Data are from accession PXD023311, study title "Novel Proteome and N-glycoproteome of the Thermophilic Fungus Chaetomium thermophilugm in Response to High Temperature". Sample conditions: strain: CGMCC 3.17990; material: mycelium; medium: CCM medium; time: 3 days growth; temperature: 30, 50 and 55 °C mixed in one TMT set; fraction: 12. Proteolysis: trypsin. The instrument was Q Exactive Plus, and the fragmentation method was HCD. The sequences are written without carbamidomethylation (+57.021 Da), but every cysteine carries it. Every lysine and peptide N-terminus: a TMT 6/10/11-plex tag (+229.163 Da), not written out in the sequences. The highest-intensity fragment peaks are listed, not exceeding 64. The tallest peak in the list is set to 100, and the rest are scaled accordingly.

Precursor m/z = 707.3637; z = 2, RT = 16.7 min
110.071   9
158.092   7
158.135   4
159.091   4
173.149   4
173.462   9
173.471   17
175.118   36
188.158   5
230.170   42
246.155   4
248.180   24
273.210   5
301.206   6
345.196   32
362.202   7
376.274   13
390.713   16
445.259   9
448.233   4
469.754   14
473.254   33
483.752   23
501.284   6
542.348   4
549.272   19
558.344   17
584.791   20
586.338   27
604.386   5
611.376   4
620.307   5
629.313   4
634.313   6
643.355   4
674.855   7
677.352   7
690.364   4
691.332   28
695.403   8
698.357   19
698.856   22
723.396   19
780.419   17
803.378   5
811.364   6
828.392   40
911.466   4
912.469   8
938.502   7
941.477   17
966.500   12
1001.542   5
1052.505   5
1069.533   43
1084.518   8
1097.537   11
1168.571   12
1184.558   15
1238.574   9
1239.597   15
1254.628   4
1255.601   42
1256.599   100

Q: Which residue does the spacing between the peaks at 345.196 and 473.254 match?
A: With a residue mass of 128.059, glutamine (Q) matches the gap of 128.058.

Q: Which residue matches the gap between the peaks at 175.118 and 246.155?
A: The gap comes to 71.037. The residue that fits is alanine (A), residue mass 71.037.

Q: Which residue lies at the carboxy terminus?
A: Arginine, symbol R.

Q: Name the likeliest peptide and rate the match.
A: DQIHGWMAAR (99%)

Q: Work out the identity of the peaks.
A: 1069.533 (y9), 230.170 (tag ion), 828.392 (y7), 175.118 (y1), 473.254 (b2), 345.196 (b1), 691.332 (y6), 586.338 (b3), 483.752 (b6++), 698.856 (prec-NH3++), 584.791 (b8++), 723.396 (b4), 549.272 (b7++), 698.357 (prec-H2O++), 558.344 (a3), 941.477 (y8), 780.419 (b5), 390.713 (b5++), 1168.571 (b8), 966.500 (b6), 1097.537 (b7), 445.259 (a2), 110.071 (immonium H), 695.403 (a4), 938.502 (a6), 158.092 (y1-NH3), 811.364 (y7-NH3), 634.313 (y5), 1052.505 (y9-NH3), 620.307 (b9++), 159.091 (immonium W), 448.233 (y4), 246.155 (y2)